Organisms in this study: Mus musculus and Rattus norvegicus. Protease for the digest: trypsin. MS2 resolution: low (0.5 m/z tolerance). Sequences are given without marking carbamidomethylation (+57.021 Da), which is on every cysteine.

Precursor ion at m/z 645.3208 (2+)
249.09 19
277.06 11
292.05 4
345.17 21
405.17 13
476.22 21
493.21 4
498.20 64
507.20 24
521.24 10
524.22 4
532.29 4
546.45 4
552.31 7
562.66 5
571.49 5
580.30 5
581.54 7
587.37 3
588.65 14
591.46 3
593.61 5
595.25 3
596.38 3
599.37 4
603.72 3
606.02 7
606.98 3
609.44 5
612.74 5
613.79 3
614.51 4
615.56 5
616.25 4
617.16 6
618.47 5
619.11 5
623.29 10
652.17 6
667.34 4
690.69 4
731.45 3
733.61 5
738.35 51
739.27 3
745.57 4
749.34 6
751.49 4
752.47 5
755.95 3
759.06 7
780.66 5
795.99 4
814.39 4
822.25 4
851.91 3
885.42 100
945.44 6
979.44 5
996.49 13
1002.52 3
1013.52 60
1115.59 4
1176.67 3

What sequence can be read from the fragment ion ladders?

Precursor m/z = 645.3208, charge = 2+, neutral mass = 1288.627 Da.

From the C-terminus, the y series, with water plus one proton (19.018) as its origin:
y(n) 345.17: +326.15 = a mass that would fit Y + Y
y(n) 476.22: +131.05 = M
y(n) 623.29: +147.07 = F
y(n) 738.35: +115.06 = D
y(n) 885.42: +147.07 = F
y(n) 1013.52: +128.10 = K/Q
y(n) 1176.67: +163.15 = Y
MH+ exceeds the last y ion by 112.96, corresponding to L/I

Reading from the N-terminal end, the b series starts at a proton (1.007):
b2 277.06: +276.05 = a mass that would fit E + F, or E + M(+15.99), or L/I + Y
b3 405.17: +128.11 = K/Q
b4 552.31: +147.14 = F
b5 667.34: +115.03 = D
b6 814.39: +147.05 = F
b7 945.44: +131.05 = M
b8 1002.52: +57.08 = G
b9 1115.59: +113.07 = L/I
The last b ion falls 156.03 short of MH+ minus water, which corresponds to R

The match is LYQFDFMGLR (calculated mass 1288.627 Da). Telling L from I or K from Q takes more than these masses.

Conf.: 99%
Ion assignments: 249.09 -> a2, 277.06 -> b2, 345.17 -> y3, 405.17 -> b3, 476.22 -> y4, 498.20 -> y8-H2O^2+, 507.20 -> y8^2+, 524.22 -> a4, 552.31 -> b4, 588.65 -> y9^2+, 623.29 -> y5, 667.34 -> b5, 738.35 -> y6, 739.27 -> y6 13C, 814.39 -> b6, 885.42 -> y7, 945.44 -> b7, 996.49 -> y8-NH3, 1002.52 -> b8, 1013.52 -> y8, 1115.59 -> b9, 1176.67 -> y9